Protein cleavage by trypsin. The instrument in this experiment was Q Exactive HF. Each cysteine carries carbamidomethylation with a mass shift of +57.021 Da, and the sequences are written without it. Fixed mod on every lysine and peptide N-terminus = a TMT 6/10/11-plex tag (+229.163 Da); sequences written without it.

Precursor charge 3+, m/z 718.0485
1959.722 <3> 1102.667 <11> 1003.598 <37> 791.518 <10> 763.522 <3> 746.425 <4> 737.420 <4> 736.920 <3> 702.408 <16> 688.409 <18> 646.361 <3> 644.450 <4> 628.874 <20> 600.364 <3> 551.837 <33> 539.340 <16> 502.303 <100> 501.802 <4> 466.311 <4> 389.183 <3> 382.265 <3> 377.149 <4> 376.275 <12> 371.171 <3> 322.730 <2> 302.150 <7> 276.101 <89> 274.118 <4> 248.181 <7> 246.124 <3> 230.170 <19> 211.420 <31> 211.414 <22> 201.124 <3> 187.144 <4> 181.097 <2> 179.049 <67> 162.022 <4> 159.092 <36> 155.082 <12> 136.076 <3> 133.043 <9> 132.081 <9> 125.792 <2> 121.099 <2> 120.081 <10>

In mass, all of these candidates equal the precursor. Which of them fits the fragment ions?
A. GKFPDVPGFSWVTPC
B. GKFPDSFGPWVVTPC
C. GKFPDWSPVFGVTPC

It's A: GKFPDVPGFSWVTPC.

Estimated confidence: 99%
Assignments: [(120.081, "immonium F"), (133.043, "immonium C(cam)"), (155.082, "int PG"), (159.092, "immonium W"), (179.049, "y1+"), (201.124, "int VT"), (230.170, "intact tag"), (246.124, "int SW-CO"), (274.118, "int SW"), (276.101, "y2+"), (302.150, "int PGF"), (322.730, "b2++"), (377.149, "y3+"), (389.183, "int PGFS"), (502.303, "b5++"), (551.837, "b6++"), (600.364, "b7++"), (628.874, "b8++"), (644.450, "b2+"), (702.408, "b9++"), (736.920, "b10-H2O++"), (737.420, "b10-H2O++ M+1"), (763.522, "a3+"), (791.518, "b3+"), (1003.598, "b5+"), (1102.667, "b6+")]